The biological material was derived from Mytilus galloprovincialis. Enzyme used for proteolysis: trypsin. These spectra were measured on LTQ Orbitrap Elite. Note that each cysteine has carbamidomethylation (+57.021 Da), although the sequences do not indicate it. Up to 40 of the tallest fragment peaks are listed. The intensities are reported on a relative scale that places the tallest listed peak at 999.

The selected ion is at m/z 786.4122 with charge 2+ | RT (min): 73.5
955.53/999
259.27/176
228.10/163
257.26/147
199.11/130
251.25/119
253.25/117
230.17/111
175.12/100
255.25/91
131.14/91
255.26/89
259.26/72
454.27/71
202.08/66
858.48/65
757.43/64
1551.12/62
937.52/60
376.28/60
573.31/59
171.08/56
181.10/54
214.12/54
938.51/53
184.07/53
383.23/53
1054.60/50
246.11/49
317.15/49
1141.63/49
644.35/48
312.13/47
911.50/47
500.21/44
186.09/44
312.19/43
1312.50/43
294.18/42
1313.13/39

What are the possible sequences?
STGANSVPTIAAAAGQR [0.99]

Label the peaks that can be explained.
175.12 y1+; 573.31 y6+; 644.35 y7+; 757.43 y8+; 858.48 y9+; 955.53 y10+; 1054.60 y11+; 1141.63 y12+; 246.11 b3+; 317.15 b4+; 937.52 y10-H2O+; 938.51 y10-NH3+; 171.08 b2-H2O+; 228.10 b3-H2O+; 500.21 b6-H2O+; 181.10 internal-PT-H2O; 184.07 internal-NS-H2O; 186.09 internal-AN; 199.11 internal-PT; 202.08 internal-NS; 214.12 internal-AAA; 294.18 internal-PTI-H2O; 312.19 internal-PTI; 383.23 internal-PTIA; 454.27 internal-PTIAA